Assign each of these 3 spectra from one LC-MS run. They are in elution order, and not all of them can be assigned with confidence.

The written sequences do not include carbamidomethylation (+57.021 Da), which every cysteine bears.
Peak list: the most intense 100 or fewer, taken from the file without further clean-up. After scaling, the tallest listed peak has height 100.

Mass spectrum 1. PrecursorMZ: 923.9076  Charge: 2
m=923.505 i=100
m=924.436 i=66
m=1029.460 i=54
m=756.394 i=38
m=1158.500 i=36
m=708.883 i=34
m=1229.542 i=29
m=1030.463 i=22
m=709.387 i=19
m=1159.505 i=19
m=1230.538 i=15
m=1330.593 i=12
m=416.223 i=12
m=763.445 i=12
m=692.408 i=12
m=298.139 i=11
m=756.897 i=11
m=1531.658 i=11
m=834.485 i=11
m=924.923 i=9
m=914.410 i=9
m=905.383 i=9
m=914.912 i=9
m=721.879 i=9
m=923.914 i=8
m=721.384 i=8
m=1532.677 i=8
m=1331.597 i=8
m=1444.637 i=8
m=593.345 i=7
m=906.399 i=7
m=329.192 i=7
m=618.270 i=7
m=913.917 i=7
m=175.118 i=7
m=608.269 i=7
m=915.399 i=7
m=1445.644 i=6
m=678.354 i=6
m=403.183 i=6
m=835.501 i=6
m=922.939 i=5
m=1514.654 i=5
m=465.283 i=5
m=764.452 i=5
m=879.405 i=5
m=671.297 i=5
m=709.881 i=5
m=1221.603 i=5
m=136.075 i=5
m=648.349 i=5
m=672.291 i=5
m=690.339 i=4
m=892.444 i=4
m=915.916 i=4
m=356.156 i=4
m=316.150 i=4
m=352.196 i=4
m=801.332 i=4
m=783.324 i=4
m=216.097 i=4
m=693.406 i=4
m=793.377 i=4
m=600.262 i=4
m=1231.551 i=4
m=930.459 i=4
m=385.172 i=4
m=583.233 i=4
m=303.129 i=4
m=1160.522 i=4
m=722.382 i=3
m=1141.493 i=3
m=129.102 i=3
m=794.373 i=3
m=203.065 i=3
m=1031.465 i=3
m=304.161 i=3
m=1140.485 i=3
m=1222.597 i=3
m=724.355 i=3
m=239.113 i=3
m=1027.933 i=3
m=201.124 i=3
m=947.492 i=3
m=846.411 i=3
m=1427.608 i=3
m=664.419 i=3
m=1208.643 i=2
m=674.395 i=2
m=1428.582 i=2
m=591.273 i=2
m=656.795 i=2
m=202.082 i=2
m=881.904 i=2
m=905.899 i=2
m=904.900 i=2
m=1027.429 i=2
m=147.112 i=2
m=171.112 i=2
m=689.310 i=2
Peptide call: unknown

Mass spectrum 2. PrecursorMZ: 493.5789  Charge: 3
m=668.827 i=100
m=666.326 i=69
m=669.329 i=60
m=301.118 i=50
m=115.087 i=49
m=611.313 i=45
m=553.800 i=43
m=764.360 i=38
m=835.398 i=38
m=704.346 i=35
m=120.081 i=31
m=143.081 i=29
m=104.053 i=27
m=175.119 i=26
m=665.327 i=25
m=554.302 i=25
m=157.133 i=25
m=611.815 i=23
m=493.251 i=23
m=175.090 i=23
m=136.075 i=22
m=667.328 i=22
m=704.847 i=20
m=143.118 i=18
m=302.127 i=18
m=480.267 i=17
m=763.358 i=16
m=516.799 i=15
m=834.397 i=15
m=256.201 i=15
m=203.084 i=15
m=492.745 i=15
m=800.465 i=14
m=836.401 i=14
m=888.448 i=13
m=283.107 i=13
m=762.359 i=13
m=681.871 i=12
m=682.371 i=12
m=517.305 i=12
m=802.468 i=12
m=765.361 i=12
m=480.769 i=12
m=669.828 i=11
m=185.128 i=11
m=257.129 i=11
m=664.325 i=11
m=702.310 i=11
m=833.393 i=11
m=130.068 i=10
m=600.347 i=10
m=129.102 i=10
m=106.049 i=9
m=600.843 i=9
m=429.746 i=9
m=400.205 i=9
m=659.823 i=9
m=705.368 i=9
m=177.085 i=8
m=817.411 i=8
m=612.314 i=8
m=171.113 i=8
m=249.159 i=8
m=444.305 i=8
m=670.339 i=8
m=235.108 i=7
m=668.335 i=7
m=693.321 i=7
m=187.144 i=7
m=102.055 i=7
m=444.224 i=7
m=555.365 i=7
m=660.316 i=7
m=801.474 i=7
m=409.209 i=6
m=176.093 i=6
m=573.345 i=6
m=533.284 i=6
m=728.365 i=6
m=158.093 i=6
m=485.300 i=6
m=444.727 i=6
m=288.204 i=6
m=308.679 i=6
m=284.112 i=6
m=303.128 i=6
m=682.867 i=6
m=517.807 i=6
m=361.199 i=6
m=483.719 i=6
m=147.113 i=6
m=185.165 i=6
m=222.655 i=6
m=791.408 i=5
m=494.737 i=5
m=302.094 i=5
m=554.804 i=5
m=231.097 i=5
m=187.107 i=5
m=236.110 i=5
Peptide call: AADDFTLEGDLRR
Posterior probability: 0.99
Matched intensity: 39% | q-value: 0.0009 | Termini: one end was not made by the enzyme | Order not fixed by the main ion series: L7-E8, G9-D10, L11-R12
Ions assigned: 175.119 (y1+), 444.305 (y3+), 222.655 (y3++), 308.679 (y5++), 429.746 (y7++), 480.267 (y8++), 553.800 (y9++), 611.313 (y10++), 668.827 (y11++), 704.346 (y12++), 143.081 (b2+), 158.093 (y1-NH3+), 728.365 (y6-NH3+), 659.823 (y11-H2O++), 660.316 (y11-NH3++), 115.087 (a2+), 102.055 (immonium E), 120.081 (immonium F), 480.769 (y8++ 13C), 554.302 (y9++ 13C), 554.804 (y9++ 13C2), 611.815 (y10++ 13C), 612.314 (y10++ 13C2), 669.329 (y11++ 13C), 669.828 (y11++ 13C2), 704.847 (y12++ 13C)

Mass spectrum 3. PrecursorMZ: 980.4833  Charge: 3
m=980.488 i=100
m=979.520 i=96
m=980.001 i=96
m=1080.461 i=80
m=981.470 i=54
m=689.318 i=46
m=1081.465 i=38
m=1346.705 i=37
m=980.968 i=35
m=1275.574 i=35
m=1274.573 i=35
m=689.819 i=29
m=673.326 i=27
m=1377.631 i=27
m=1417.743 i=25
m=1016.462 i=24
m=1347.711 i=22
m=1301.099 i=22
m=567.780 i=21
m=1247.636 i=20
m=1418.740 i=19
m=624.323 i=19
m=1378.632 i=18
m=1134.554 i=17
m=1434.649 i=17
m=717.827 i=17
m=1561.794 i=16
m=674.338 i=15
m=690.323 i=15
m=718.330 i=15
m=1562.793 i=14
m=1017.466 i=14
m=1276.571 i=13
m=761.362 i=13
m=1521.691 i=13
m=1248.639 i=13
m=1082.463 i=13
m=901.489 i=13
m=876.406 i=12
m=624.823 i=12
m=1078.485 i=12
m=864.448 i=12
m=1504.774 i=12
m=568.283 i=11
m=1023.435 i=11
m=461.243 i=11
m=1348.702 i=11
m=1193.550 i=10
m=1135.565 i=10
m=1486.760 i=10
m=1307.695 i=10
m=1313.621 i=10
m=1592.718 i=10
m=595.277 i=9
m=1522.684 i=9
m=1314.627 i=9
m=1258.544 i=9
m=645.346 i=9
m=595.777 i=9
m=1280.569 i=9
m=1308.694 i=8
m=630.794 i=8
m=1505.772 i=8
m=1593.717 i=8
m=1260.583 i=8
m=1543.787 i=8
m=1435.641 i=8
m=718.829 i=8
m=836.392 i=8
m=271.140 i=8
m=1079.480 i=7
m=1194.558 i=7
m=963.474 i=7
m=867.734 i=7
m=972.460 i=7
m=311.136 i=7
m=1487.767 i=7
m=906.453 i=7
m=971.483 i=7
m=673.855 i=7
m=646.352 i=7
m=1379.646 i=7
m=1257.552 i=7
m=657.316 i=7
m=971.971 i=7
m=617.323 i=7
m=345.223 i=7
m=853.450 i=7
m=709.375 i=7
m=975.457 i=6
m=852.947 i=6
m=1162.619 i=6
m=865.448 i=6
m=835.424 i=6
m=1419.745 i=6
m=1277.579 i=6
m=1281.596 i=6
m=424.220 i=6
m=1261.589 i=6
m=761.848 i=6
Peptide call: LAQAQAADHLDLVASGPSIGM[Oxidation]DDEATAVR selected as M+1
Posterior probability: 0.99
Matched intensity: 50% | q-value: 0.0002 | Order not fixed by the main ion series: L1-Q3, A4-D11, D22-T26, A27-R29
Ions assigned: 345.223 (y3+), 876.406 (y8+), 1023.435 (y9+), 1080.461 (y10+), 1193.550 (y11+), 1280.569 (y12+), 1377.631 (y13+), 689.318 (y13++), 1434.649 (y14+), 717.827 (y14++), 1521.691 (y15+), 1592.718 (y16+), 1313.621 (y26++), 1134.554 (b11+), 567.780 (b11++), 1247.636 (b12+), 624.323 (b12++), 1346.705 (b13+), 673.855 (b13++), 1417.743 (b14+), 709.375 (b14++), 1504.774 (b15+), 1561.794 (b16+), 1016.462 (y10-CH4SO+), 657.316 (y13-CH4SO++), 1486.760 (b15-H2O+), 1543.787 (b16-H2O+), 864.448 (b18-H2O++), 271.140 (int(AQA)), 568.283 (b11++ 13C), 624.823 (b12++ 13C), 689.819 (y13++ 13C), 690.323 (y13++ 13C2), 718.330 (y14++ 13C), 718.829 (y14++ 13C2), 1017.466 (y10-CH4SO+ 13C), 1081.465 (y10+ 13C), 1082.463 (y10+ 13C2), 1135.565 (b11+ 13C), 1194.558 (y11+ 13C), 1248.639 (b12+ 13C), 1347.711 (b13+ 13C), 1378.632 (y13+ 13C), 1379.646 (y13+ 13C2), 1418.740 (b14+ 13C), 1419.745 (b14+ 13C2), 1435.641 (y14+ 13C), 1487.767 (b15-H2O+ 13C), 1505.772 (b15+ 13C), 1522.684 (y15+ 13C), 1562.793 (b16+ 13C), 1593.717 (y16+ 13C)

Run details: The sample: organism: Synechococcus; treatment: cyanophage infection. The proteins underwent trypsin digestion. The fragmentation method was HCD, and the measurements were made on Q Exactive.